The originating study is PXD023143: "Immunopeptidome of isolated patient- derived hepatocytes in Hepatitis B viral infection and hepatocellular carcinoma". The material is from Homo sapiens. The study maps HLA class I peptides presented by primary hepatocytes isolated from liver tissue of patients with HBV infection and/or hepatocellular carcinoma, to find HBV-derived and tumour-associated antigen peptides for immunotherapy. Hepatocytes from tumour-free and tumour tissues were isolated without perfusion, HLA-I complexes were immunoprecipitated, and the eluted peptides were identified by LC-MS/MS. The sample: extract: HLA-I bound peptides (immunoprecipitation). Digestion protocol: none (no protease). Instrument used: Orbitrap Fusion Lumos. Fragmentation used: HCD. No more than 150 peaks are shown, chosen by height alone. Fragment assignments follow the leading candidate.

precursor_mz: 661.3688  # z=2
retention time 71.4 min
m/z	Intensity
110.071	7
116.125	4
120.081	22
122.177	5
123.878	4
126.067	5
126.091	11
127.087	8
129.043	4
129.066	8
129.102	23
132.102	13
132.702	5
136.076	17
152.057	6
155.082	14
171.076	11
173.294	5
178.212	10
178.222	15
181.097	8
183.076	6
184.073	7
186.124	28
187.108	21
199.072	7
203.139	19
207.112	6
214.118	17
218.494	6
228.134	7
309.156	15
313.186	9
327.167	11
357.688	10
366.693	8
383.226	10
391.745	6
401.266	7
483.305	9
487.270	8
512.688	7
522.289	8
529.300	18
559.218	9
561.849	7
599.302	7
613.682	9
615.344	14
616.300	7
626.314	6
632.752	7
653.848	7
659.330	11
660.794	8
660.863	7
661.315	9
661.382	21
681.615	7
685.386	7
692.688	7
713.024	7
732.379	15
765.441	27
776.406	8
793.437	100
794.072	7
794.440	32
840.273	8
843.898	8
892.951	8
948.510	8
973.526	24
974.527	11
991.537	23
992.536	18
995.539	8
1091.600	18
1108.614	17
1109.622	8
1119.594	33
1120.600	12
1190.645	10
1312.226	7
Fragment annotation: 132.102 y1 +L | 203.139 y2 +A | 529.300 y5 +PTQ | 995.539 y8 +RYF | 1108.614 y9 +I | 214.118 b2 +NV | 483.305 b4 +IR | 793.437 b6 +YF | 991.537 b8 +PT | 1119.594 b9 +Q | 1190.645 b10 +A | 313.186 y3-18 | 1091.600 y9-17 | 776.406 b6-17 | 973.526 b8-18 | 487.270 b8-18^2+ | 186.124 a2 | 765.441 a6 | 309.156 PTQ-18 internal | 327.167 PTQ internal | 120.081 immonium F | 136.076 immonium Y | 794.440 b6 M+1 | 974.527 b8-18 M+1 | 992.536 b8 M+1 | 1109.622 y9 M+1 | 1120.600 b9 M+1
Peptide candidates: {"NVIRYFPTQAL": "very strong"}
Mass error: +3.0 ppm
Matched intensity: 52%
Bond coverage: 7 of 10
Residues whose order the peaks leave open: N1-V2, Y5-F6, P7-T8